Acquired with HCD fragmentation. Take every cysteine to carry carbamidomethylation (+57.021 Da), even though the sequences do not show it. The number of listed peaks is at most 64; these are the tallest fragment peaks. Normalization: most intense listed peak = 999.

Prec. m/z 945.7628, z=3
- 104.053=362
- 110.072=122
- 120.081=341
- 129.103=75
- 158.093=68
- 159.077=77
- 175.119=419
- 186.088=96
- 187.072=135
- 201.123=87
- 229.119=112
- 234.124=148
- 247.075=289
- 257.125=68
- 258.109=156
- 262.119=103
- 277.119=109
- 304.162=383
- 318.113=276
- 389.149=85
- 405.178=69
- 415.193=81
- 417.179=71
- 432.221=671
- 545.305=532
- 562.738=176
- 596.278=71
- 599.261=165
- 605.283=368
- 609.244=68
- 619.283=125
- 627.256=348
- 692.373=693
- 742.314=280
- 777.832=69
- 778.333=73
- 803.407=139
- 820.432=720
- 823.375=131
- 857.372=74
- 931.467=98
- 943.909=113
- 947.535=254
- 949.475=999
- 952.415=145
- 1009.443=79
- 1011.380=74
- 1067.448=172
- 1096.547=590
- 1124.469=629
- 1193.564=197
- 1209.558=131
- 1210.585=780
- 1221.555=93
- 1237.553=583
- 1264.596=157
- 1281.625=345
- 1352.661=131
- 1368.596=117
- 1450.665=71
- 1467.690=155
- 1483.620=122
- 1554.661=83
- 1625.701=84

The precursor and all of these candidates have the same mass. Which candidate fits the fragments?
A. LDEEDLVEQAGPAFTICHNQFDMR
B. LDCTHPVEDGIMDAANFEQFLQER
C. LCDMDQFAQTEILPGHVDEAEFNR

LDCTHPVEDGIMDAANFEQFLQER, candidate B.

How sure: 99%
Peaks accounted for: 104.05 = immonium M | 110.07 = immonium H | 120.08 = immonium F | 158.09 = y1-17 | 159.08 = int. DA-28 | 175.12 = y1 | 186.09 = int. AN | 187.07 = int. DA | 201.12 = a2 | 229.12 = b2 | 234.12 = int. NF-28 | 247.08 = int. MD | 257.13 = int. AAN | 258.11 = int. EQ | 262.12 = int. NF | 277.12 = int. FE | 304.16 = y2 | 318.11 = int. MDA | 389.15 = b3 | 405.18 = int. FEQ | 415.19 = y3-17 | 417.18 = int. DGIM | 432.22 = y3 | 545.31 = y4 | 562.74 = b10^2 | 599.26 = a5 | 609.24 = b5-18 | 619.28 = b11^2 | 627.26 = b5 | 692.37 = y5 | 742.31 = b13^2 | 777.83 = b14^2 | 778.33 = b14^2 iso1 | 803.41 = y6-17 | 820.43 = y6 | 823.38 = b7 | 931.47 = y7-18 | 943.91 = b17^2 | 949.48 = y7 | 952.42 = b8 | 1067.45 = b9 | 1096.55 = y8 | 1124.47 = b10 | 1193.56 = y9-17 | 1209.56 = a11 | 1210.59 = y9 | 1237.55 = b11 | 1264.60 = y10-17 | 1281.63 = y10 | 1352.66 = y11 | 1368.60 = b12 | 1450.67 = y12-17 | 1467.69 = y12 | 1483.62 = b13 | 1554.66 = b14 | 1625.70 = b15